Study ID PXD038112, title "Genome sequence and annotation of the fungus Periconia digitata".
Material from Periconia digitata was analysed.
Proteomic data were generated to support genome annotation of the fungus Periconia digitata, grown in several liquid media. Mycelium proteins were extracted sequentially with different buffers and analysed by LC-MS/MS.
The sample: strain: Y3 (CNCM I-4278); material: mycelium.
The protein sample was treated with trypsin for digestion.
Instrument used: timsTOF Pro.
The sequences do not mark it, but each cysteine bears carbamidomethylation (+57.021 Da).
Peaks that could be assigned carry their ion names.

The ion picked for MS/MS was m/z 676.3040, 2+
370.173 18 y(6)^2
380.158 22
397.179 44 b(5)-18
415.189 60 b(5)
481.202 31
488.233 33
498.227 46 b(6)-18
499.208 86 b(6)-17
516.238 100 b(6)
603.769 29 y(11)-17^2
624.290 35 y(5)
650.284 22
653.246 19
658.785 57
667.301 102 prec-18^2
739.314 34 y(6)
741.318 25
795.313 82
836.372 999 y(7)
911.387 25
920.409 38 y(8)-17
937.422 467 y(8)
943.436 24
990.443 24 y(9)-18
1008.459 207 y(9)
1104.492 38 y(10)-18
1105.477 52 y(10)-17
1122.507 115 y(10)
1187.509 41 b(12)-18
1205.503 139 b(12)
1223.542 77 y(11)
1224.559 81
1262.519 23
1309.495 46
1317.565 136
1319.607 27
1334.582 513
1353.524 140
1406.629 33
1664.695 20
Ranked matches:
#1 GATNATPDNESFK - 0.99
Mods: none; Chemical formula: C56H86N16O23; Precursor error: -8.7 ppm; Share of listed intensity explained: 67%; Cleavages seen: 8 of 12; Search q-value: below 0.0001; Protein: aldehyde dehydrogenase (NAD(+)) (PDIGIT_LOCUS2036, A0A9W4U4B3); Residues: 330-342; Species: Periconia digitata; Observed mass: 1350.593 Da